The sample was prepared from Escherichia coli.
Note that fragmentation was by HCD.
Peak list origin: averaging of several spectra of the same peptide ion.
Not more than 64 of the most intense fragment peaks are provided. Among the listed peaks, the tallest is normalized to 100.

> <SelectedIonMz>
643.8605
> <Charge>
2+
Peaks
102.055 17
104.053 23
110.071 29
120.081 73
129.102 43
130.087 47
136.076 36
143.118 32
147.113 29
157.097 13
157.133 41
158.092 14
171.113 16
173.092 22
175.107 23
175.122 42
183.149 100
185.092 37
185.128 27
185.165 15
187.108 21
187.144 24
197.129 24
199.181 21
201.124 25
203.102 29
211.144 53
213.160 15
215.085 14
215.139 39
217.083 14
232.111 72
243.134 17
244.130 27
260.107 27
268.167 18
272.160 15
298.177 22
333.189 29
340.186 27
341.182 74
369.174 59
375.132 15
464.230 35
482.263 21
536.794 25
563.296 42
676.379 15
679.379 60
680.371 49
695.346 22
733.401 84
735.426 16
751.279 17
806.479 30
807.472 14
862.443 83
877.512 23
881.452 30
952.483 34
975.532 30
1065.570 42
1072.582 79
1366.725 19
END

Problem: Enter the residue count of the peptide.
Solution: A total of 12 residues.

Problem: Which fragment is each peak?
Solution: 333.189 is y3 +GTR; 464.230 is y4 +M; 563.296 is y5 +V; 676.379 is y6 +L; 733.401 is y7 +G; 862.443 is y8 +E; 975.532 is y9 +L; 1072.582 is y10 +P; 536.794 is y10(2+); 215.139 is b2 +LT; 158.092 is y1-NH3; 197.129 is b2-H2O; 187.144 is a2; 340.186 is int PLE; 102.055 is imm E; 104.053 is imm M

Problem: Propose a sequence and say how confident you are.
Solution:
#1 LTPLEGLVMGTR 0.99

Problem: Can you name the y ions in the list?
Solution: y3, y4, y5, y6, y7, y8, y9 and y10.

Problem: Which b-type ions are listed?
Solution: b2.

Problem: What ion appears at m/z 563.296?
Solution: m/z 563.296 = y5; the last 5 residues (VMGTR), charge 1+.